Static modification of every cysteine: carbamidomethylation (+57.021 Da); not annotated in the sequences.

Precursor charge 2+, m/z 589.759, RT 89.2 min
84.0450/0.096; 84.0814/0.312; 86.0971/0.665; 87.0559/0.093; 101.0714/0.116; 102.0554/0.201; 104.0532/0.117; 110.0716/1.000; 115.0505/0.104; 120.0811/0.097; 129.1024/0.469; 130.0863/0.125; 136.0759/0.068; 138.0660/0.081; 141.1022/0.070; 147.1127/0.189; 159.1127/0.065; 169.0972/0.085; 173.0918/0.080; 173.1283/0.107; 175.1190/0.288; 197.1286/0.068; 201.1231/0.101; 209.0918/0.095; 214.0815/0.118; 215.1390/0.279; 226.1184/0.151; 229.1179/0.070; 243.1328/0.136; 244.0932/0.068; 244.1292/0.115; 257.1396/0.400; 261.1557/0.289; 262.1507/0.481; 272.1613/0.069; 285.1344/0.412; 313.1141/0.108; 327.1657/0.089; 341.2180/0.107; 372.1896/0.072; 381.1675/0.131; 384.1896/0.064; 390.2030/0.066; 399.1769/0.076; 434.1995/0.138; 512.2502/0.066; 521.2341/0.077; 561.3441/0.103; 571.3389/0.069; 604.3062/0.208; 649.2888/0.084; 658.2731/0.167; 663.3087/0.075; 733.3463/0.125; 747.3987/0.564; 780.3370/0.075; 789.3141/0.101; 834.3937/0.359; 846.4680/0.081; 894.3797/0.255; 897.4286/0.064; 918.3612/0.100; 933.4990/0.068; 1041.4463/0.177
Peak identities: 147.1127 is y1, 261.1557 is y2, 390.2030 is y3, 521.2341 is y4, 780.3370 is y7, 894.3797 is y8, 1041.4463 is y9, 285.1344 is b2, 399.1769 is b3, 658.2731 is b6, 789.3141 is b7, 918.3612 is b8, 129.1024 is y1-H2O, 130.0863 is y1-NH3, 244.1292 is y2-NH3, 372.1896 is y3-H2O, 381.1675 is b3-H2O, 257.1396 is a2, 84.0450 is Imm-E-H2O, 84.0814 is Imm-K-NH3, 87.0559 is Imm-N, 102.0554 is Imm-E, 104.0532 is Imm-M, 110.0716 is Imm-H, 120.0811 is Imm-F
ID: HFNMGAMENK
P(correct): 0.99
Could also be: -
Calculated mass: 1177.5008 Da; Cleavages seen: 7 of 9; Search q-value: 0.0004; Measured neutral mass: 1177.503 Da

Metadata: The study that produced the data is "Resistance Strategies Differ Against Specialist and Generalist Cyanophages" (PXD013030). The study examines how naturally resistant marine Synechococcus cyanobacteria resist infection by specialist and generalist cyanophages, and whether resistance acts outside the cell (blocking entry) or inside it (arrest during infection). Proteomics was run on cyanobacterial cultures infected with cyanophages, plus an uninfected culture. Sample details: organism: Synechococcus; treatment: cyanophage infection. Cleaved with trypsin. MS2 spectra: HCD, acquired on Q Exactive.